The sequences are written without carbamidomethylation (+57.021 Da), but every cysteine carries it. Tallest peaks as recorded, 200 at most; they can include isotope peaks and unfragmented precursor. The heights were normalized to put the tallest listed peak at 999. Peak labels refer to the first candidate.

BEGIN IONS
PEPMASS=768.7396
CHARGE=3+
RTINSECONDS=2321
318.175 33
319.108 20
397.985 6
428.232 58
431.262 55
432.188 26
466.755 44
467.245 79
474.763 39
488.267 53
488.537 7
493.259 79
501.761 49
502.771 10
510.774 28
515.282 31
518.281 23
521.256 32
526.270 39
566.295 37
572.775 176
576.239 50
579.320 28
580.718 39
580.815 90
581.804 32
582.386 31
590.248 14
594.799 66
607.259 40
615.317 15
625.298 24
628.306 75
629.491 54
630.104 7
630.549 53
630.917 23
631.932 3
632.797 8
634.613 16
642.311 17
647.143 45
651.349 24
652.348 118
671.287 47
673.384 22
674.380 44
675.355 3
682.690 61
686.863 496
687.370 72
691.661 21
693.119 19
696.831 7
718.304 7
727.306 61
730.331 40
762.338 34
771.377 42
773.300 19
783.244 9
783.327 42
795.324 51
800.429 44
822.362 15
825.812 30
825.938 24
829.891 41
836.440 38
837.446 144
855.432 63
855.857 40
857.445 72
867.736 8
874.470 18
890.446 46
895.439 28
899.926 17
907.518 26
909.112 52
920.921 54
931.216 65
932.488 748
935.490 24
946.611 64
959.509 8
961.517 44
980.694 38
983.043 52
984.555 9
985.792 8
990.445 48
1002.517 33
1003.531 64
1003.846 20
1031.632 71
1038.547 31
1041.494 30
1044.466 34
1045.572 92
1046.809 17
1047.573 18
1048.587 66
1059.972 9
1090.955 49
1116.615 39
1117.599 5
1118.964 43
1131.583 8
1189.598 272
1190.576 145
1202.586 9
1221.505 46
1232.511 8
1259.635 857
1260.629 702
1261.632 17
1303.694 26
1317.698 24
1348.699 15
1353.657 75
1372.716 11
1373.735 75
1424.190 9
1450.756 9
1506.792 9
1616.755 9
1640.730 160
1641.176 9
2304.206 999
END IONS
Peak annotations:
| m/z | ion |
|---|---|
| 318.175 | y3 |
| 431.262 | y4 |
| 932.488 | y8 |
| 466.755 | y8 2+ |
| 1045.572 | y9 |
| 1116.615 | y10 |
| 428.232 | b7 2+ |
| 1002.517 | b8 |
| 501.761 | b8 2+ |
| 594.799 | b9 2+ |
| 1259.635 | b10 |
| 1372.716 | b11 |
| 686.863 | b11 2+ |
| 837.446 | b7-H2O |
| 2304.206 | precursor |
| 518.281 | internal FWAL |
| 615.317 | internal PEQFL |
| 687.370 | b11 2+ isotope |
| 1260.629 | b10 isotope |
| 1261.632 | b10 2nd isotope |
Hits:
- RFLVHDSFWALPEQFLGNK: probable
Molecular formula: C110H158N28O27
Precursor mass error: +5.1 ppm
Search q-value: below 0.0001
Observed mass: 2303.197 Da
Stretches of unproven order: R1-S7, P12-F15, G17-K19

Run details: The origin of the sample is Homo sapiens. The study asks which factors drive structural valve deterioration of bioprosthetic heart valves fixed with ethylene glycol diglycidyl ether (EGDE) instead of glutaraldehyde. Proteomes of EGDE-treated bioprosthetic valves explanted because of structural valve deterioration were compared with native aortic valves excised for calcific aortic valve disease. The digesting enzyme was trypsin. The mass spectrometer used for acquisition was maXis.